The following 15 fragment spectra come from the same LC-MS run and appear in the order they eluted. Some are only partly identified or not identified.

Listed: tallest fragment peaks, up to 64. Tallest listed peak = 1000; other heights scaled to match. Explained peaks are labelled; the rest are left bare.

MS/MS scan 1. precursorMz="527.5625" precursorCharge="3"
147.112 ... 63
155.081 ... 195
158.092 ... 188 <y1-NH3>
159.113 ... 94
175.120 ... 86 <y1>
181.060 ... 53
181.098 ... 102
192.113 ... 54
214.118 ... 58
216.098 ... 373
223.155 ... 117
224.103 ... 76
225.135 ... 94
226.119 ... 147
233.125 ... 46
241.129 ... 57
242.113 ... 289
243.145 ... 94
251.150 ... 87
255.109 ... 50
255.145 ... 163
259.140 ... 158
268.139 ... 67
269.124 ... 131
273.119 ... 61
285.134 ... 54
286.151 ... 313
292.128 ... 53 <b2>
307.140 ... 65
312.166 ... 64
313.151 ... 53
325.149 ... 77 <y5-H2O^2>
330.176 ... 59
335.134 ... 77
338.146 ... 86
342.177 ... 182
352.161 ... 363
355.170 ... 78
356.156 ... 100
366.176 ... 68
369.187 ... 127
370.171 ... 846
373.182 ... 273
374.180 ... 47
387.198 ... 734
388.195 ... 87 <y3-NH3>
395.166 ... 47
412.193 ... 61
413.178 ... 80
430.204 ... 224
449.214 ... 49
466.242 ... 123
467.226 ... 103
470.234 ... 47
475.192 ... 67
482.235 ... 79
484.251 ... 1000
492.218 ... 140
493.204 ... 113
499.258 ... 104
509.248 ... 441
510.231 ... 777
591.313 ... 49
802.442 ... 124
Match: YQFHSNHM[Oxidation]DMVR
Probability correct: 45%
Other possibilities: YQFHSNHMDM[Oxidation]VR 15%
Localization is not certain.
Neutral mass: 1579.666 Da

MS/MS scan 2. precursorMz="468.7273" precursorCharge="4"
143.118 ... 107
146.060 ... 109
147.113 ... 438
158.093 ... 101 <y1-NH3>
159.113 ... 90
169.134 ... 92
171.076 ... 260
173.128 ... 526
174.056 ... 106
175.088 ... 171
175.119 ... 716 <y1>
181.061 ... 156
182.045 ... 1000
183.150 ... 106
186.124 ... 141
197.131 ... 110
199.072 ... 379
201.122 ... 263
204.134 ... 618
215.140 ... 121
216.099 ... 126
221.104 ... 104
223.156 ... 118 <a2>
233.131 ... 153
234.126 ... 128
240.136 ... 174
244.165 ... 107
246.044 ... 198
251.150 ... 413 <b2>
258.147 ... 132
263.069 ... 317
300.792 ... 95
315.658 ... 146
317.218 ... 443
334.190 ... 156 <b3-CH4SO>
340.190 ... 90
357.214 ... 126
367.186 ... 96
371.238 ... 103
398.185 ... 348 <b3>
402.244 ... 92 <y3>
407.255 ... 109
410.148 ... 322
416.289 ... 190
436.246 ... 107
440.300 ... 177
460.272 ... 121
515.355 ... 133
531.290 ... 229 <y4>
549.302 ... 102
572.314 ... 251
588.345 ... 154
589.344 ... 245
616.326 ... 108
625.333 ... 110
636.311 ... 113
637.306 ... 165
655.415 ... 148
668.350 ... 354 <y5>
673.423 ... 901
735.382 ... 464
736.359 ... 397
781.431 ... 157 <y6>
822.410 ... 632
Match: IHM[Oxidation]PYTNAM[Oxidation]IHEVQR
Probability correct: 99%
PTMs: oxidation on M3 and oxidation on M9
Calculated monoisotopic mass: 1870.8818 Da
Precursor mass error: -0.9 ppm
Neutral mass: 1870.880 Da

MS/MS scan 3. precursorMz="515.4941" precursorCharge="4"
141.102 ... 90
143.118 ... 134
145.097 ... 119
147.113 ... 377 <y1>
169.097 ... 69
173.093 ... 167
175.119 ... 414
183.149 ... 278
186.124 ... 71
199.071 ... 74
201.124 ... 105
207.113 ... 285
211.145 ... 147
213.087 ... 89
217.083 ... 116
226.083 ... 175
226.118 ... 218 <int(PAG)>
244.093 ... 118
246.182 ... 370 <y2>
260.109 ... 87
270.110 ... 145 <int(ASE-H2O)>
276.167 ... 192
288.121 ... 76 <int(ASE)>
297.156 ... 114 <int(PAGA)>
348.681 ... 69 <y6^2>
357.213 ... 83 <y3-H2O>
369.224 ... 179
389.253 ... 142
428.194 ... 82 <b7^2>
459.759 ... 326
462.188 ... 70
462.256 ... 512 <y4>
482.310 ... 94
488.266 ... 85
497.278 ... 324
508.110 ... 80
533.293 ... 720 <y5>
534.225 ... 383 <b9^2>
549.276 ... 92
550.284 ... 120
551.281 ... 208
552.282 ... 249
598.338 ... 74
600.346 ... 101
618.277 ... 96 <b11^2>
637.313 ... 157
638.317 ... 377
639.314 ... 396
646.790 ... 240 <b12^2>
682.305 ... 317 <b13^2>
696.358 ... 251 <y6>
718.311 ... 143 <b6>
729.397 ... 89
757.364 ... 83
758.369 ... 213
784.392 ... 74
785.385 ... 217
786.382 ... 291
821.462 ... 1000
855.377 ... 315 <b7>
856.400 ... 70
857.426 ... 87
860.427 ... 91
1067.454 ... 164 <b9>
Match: GPYREDHPDPAGAYASEVK
Probability correct: 99%
PTMs: none
Calculated monoisotopic mass: 2057.9443 Da
Precursor mass error: +1.5 ppm
Neutral mass: 2057.947 Da

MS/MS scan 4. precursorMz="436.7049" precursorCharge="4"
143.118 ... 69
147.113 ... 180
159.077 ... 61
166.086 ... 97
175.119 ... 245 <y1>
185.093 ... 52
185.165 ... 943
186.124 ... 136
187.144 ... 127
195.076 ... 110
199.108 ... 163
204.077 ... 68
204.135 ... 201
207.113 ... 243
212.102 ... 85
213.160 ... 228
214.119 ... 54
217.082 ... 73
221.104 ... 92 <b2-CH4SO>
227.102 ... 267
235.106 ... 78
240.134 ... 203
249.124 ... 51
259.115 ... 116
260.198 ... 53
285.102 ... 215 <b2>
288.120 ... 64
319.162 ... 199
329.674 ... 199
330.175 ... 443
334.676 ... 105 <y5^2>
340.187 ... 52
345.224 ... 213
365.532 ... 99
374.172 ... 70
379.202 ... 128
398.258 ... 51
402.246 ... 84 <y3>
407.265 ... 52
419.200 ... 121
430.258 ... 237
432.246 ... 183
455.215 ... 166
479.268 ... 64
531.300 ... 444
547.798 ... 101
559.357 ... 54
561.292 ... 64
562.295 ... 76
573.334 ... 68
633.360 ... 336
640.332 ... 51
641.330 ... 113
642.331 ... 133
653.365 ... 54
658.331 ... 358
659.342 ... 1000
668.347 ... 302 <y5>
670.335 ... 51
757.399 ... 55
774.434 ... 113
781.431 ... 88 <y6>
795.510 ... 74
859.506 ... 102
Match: HM[Oxidation]PYTDAMIHEVQR
Probability correct: 80%
Other possibilities: HMPYTDAM[Oxidation]IHEVQR 5%
Localization is not certain.
Neutral mass: 1742.790 Da

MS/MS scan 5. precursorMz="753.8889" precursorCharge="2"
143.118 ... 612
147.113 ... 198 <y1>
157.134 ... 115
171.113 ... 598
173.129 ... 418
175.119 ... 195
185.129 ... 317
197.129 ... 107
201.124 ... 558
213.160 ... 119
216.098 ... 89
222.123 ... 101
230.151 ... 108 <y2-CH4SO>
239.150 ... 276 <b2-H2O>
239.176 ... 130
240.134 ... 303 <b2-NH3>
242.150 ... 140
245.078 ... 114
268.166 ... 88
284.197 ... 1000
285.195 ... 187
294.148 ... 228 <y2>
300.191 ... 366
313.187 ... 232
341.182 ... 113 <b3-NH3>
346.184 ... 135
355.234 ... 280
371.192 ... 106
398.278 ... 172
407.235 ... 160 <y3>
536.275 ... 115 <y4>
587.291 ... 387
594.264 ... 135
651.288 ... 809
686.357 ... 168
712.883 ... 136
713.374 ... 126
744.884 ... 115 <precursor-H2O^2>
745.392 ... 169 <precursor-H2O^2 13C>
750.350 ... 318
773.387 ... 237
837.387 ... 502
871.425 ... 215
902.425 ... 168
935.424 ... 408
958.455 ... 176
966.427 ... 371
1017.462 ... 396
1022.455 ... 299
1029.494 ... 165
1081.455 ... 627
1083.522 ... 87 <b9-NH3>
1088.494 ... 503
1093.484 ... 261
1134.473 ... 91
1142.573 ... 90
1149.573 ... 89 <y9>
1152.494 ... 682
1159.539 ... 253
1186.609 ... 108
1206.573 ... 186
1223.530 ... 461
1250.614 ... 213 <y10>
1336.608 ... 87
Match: QKTEEELLEIM[Oxidation]K
Probability correct: 90%
PTMs: oxidation on M11
Calculated monoisotopic mass: 1505.7647 Da
Precursor mass error: -1.0 ppm
Neutral mass: 1505.763 Da
Probably mixed in: GILAADESVGTM[Oxidation]GNR, 2+, precursor 753.86. Ions: 171.113 is b2 | 175.119 is y1 | 284.197 is b3 | 346.184 is y3 | 355.234 is b4 | 594.264 is y5 | 651.288 is y6 | 837.387 is y8 | 966.427 is y9 | 1081.455 is y10 | 1152.494 is y11 | 1223.530 is y12

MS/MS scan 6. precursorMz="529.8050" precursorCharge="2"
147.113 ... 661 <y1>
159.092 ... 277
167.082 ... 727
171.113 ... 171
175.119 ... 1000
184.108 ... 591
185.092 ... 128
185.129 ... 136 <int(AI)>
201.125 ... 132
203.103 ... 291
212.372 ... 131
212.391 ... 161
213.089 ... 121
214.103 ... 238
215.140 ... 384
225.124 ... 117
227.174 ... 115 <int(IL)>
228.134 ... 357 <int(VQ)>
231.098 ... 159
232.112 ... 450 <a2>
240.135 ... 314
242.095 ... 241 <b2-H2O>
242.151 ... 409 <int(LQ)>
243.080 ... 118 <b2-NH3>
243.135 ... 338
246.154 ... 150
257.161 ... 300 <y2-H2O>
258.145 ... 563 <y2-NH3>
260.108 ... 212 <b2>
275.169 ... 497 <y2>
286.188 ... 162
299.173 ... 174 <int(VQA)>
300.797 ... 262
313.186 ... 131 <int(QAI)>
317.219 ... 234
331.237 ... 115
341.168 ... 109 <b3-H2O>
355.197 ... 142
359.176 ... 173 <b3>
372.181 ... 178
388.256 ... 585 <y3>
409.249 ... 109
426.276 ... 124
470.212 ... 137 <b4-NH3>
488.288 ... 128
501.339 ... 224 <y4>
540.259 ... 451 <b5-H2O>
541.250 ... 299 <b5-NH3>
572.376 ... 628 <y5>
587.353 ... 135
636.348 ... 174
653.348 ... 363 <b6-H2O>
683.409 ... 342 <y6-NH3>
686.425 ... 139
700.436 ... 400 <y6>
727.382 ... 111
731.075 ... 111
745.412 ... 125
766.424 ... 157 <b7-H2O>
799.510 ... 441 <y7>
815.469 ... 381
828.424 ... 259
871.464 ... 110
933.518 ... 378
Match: QMVQAILQK
Probability correct: 99%
PTMs: none
Calculated monoisotopic mass: 1057.5954 Da
Precursor mass error: +0.0 ppm
Neutral mass: 1057.595 Da

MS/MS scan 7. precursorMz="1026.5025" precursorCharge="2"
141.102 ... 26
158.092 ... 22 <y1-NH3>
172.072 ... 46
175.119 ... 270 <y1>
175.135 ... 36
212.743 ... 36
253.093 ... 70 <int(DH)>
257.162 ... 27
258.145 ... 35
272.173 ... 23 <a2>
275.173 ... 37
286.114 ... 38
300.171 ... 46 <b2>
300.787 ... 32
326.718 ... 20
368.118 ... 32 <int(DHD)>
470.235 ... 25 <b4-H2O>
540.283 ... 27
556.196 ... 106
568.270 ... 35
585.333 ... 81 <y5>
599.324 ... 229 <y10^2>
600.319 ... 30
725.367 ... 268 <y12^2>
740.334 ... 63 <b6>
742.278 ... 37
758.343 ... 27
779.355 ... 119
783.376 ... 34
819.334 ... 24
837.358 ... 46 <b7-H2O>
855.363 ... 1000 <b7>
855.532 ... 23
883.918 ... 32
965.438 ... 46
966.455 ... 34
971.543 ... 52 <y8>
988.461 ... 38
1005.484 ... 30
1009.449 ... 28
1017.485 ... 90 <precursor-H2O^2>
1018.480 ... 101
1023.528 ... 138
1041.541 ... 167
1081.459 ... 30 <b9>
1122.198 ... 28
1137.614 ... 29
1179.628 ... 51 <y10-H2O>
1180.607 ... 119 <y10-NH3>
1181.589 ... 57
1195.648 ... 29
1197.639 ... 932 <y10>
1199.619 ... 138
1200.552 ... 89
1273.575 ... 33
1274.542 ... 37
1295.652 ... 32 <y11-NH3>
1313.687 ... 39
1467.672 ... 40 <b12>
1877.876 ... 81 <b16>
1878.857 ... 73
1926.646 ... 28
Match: LWSTDHDPEMVRPALER
Probability correct: 90%
PTMs: none
Calculated monoisotopic mass: 2050.9895 Da
Precursor mass error: +0.5 ppm
Neutral mass: 2050.990 Da

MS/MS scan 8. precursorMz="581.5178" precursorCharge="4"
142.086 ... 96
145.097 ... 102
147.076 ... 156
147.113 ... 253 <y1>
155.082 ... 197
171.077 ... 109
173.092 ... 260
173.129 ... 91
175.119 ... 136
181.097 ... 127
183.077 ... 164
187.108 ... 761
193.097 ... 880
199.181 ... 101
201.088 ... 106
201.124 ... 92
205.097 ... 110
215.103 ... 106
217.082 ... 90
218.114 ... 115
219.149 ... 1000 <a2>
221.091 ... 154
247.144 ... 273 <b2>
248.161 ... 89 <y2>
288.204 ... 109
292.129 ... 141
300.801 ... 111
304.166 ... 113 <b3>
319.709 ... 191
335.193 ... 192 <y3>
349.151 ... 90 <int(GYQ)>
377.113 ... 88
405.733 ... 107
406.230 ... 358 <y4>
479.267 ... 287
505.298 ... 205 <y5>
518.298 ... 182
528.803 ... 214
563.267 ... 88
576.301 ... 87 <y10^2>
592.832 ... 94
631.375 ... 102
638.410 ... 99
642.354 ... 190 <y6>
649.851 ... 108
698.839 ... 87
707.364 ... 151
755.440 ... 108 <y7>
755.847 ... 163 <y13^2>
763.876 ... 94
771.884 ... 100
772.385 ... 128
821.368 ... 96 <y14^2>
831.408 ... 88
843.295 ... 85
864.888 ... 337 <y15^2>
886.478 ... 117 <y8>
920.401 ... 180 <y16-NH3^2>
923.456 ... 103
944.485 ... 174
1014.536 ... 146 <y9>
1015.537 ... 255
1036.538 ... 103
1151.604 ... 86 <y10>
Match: VFGYQSMDEDHQMLHVASTK
Probability correct: 99%
PTMs: none
Calculated monoisotopic mass: 2322.0409 Da
Precursor mass error: +0.5 ppm
Neutral mass: 2322.042 Da

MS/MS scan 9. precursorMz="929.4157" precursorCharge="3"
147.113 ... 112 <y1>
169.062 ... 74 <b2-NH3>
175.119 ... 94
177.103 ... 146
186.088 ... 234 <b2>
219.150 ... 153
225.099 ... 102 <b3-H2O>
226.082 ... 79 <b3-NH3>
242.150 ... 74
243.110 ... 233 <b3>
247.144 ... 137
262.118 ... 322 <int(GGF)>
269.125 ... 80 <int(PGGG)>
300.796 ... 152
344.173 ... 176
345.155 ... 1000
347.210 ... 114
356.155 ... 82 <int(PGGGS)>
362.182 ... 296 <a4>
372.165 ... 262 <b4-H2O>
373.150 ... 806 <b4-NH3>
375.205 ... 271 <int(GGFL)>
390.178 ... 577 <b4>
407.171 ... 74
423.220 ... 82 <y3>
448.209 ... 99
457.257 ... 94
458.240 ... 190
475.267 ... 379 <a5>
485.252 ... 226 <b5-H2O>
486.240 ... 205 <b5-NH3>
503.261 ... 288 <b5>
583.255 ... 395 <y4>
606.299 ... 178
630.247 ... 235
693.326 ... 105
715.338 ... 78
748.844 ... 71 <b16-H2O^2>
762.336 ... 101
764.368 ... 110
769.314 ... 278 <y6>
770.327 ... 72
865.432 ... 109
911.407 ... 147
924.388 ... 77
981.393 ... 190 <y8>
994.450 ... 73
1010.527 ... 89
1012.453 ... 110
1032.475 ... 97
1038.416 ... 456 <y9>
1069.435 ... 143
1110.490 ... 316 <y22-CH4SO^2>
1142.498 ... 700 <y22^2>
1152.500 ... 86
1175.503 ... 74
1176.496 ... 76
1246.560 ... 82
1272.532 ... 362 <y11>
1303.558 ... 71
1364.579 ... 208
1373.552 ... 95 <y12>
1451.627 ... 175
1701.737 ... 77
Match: QGGFLPGGGSLHSAM[Oxidation]TPHGPDADC[Carbamidomethyl]FEK
Probability correct: 90%
PTMs: oxidation on M15 and carbamidomethylation on C24
Calculated monoisotopic mass: 2785.2224 Da
Precursor mass error: +1.0 ppm
Neutral mass: 2785.225 Da

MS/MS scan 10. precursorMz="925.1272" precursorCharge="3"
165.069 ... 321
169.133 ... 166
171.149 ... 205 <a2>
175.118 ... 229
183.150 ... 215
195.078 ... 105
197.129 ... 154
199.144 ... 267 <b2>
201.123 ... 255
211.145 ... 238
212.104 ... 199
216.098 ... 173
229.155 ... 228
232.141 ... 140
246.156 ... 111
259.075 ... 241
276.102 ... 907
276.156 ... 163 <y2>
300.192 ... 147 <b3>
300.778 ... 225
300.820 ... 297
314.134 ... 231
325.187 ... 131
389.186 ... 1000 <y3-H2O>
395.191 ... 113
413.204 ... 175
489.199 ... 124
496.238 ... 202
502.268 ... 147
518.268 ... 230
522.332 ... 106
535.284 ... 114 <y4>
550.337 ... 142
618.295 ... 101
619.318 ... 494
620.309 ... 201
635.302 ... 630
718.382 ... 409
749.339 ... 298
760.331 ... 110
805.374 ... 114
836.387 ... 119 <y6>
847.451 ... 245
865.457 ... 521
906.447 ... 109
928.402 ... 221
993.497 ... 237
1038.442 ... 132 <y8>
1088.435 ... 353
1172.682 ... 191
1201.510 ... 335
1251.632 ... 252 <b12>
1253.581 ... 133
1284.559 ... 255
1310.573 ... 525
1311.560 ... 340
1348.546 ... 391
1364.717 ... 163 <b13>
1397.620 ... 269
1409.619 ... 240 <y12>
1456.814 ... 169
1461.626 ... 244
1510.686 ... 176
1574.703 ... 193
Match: VVTIHPGGFQTNIVGSQDSWDKMEK
Probability correct: 90%
PTMs: none
Calculated monoisotopic mass: 2772.3541 Da
Precursor mass error: +2.0 ppm
Neutral mass: 2772.360 Da

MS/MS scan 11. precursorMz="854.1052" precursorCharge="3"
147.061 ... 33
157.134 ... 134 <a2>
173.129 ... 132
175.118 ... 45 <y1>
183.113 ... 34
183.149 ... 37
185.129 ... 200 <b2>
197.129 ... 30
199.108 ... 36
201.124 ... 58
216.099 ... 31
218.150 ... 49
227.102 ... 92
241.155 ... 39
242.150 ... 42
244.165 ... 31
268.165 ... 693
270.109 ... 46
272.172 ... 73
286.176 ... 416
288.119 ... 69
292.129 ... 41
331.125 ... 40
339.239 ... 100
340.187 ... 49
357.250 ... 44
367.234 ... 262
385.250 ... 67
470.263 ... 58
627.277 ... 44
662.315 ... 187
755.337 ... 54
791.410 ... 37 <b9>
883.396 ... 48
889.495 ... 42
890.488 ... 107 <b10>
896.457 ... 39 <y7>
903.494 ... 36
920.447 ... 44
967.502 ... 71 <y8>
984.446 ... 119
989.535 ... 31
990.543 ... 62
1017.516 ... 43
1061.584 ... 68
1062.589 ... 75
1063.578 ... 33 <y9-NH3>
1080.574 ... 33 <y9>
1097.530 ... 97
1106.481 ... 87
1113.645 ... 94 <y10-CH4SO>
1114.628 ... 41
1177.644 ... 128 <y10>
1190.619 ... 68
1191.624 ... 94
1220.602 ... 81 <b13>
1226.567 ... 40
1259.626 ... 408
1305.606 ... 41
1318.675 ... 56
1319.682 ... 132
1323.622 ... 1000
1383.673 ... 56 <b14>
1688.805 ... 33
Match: AIQVHGGAGVSQDYPLANM[Oxidation]YAIIR
Probability correct: 90%
PTMs: oxidation on M19
Calculated monoisotopic mass: 2559.2904 Da
Precursor mass error: +1.3 ppm
Neutral mass: 2559.294 Da

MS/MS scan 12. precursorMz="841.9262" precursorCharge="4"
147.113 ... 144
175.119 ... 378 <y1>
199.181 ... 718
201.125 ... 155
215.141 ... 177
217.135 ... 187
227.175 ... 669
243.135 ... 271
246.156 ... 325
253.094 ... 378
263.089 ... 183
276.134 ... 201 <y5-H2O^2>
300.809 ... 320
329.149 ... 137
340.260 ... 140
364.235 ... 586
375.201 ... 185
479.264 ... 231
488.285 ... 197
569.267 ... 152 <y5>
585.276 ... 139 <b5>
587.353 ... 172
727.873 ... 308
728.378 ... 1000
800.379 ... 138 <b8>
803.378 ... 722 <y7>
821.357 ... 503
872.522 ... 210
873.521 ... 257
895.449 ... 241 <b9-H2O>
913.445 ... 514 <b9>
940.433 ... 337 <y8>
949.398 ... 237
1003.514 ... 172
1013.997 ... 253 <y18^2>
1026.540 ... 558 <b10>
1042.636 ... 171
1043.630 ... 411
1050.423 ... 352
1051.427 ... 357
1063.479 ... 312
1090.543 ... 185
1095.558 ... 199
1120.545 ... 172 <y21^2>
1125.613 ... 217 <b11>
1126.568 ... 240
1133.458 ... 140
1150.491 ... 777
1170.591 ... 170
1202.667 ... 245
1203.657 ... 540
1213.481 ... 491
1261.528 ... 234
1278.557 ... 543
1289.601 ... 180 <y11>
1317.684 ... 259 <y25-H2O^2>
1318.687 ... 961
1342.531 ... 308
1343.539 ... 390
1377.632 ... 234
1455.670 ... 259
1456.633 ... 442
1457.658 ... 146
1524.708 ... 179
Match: YQGHVGASLIVGGVDLNGPQLYSVHPHGSYSR
Probability correct: 90%
PTMs: none
Calculated monoisotopic mass: 3363.6749 Da
Precursor mass error: +0.2 ppm
Neutral mass: 3363.676 Da
Probably mixed in: LLHDC[Carbamidomethyl]GLSVVVLEAR, 2+, precursor 840.96. Ions: 227.175 is b2 | 246.156 is y2 | 364.235 is b3 | 375.201 is y3 | 479.264 is b4 | 488.285 is y4 | 587.353 is y5 | 872.522 is y8

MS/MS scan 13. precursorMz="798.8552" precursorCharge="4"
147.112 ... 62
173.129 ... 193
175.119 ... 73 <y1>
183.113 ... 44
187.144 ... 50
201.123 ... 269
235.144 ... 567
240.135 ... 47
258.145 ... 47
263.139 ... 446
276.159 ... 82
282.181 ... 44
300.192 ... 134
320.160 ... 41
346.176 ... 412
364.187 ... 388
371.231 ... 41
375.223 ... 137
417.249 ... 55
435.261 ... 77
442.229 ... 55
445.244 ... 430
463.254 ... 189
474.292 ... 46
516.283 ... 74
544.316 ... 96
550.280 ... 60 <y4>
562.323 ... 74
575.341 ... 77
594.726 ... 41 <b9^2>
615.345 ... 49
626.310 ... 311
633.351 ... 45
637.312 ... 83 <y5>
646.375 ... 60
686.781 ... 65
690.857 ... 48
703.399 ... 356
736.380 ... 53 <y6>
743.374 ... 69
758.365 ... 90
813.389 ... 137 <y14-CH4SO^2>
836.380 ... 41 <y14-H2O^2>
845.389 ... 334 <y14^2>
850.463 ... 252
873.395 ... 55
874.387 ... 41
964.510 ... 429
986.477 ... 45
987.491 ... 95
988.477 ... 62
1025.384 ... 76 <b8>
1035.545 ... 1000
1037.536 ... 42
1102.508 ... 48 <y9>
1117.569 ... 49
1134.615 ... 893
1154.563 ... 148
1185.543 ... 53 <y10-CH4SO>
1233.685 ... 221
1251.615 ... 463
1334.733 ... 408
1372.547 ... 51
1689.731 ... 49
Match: MKENC[Carbamidomethyl]M[Oxidation]TNYTTIPTEIM[Oxidation]DHNVSPFMR
Probability correct: 70%
Other possibilities: M[Oxidation]KENC[Carbamidomethyl]MTNYTTIPTEIM[Oxidation]DHNVSPFMR 20%
Localization is not certain.
Neutral mass: 3191.392 Da
Probably mixed in: YVTVVANFGATVVEK, 2+, precursor 798.94. Ions: 147.112 is y1 | 263.139 is b2 | 364.187 is b3 | 375.223 is y3 | 463.254 is b4 | 474.292 is y4 | 562.323 is b5 | 575.341 is y5 | 646.375 is y6 | 703.399 is y7 | 850.463 is y8 | 964.510 is y9 | 1035.545 is y10 | 1134.615 is y11 | 1233.685 is y12 | 1334.733 is y13

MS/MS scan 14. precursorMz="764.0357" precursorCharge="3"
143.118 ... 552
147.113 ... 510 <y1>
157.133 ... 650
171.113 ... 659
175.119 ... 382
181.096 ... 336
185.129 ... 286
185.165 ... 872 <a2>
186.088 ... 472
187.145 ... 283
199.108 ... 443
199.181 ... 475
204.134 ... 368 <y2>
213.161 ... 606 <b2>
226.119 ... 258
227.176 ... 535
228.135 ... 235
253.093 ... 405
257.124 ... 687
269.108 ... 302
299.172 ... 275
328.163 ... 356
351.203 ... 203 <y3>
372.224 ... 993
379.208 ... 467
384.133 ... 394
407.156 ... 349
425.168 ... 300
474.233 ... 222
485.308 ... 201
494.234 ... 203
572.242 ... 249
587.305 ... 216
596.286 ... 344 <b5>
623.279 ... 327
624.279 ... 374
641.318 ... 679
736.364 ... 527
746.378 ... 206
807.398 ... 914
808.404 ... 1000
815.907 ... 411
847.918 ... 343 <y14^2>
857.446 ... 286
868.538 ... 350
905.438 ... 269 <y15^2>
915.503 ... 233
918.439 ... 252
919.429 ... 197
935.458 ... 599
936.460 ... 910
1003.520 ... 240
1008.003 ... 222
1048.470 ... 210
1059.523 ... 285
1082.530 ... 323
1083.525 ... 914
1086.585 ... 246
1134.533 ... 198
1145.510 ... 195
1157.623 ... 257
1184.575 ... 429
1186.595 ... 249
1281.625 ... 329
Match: VIMHDPFAM[Oxidation]RPFFGYNFGK
Probability correct: 90%
PTMs: oxidation on M9
Calculated monoisotopic mass: 2289.0863 Da
Precursor mass error: -0.5 ppm
Neutral mass: 2289.085 Da

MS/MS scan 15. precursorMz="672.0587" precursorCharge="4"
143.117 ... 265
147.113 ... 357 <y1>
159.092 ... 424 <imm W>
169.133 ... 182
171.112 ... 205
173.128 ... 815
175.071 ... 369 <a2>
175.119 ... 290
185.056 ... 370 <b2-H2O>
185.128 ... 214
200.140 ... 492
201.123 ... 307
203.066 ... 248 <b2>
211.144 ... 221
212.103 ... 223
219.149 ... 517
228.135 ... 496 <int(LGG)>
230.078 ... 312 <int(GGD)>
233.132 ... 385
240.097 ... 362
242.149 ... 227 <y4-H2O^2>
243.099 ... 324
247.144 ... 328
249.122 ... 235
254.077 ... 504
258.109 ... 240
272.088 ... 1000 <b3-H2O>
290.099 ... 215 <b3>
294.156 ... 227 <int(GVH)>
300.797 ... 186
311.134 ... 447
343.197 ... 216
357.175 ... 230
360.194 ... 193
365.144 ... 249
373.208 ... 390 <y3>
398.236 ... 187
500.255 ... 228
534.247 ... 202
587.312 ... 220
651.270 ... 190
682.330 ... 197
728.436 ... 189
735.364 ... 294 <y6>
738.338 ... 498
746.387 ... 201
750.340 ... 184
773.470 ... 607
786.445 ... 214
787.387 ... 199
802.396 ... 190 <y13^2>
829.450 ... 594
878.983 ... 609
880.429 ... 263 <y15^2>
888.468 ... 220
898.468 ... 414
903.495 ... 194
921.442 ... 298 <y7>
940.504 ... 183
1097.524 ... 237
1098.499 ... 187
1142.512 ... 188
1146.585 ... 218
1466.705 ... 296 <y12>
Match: DSSLGGDYMGVHPMGLFWSM[Oxidation]KPEK
Probability correct: 90%
PTMs: oxidation on M20
Calculated monoisotopic mass: 2684.2073 Da
Precursor mass error: -0.6 ppm
Neutral mass: 2684.206 Da

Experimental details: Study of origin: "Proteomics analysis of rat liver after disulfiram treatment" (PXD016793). The sample analysed here came from Rattus norvegicus. Cleavage enzyme: trypsin. For these measurements the instrument was Q Exactive and fragmentation was done by HCD.